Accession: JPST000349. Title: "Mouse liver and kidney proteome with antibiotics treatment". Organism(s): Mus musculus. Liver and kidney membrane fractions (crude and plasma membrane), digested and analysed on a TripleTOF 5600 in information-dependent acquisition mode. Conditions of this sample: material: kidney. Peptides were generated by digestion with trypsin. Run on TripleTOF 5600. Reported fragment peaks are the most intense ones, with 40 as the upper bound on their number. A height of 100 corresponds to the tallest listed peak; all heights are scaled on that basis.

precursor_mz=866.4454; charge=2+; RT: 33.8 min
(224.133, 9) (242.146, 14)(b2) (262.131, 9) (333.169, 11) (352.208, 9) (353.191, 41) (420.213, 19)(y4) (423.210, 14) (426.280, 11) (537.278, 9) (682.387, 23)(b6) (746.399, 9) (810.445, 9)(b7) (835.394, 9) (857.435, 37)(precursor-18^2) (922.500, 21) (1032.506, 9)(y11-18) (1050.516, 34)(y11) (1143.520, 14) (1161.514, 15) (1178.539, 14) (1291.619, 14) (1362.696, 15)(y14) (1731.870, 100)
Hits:
1. QLQALQQSGSSALSADK: 90%
Molecular formula: C71H122N22O28; Precursor error: -2.1 ppm; Explained intensity: 34%; Bonds covered: 5 of 16; Species: Mus musculus; Precursor neutral mass: 1730.876 Da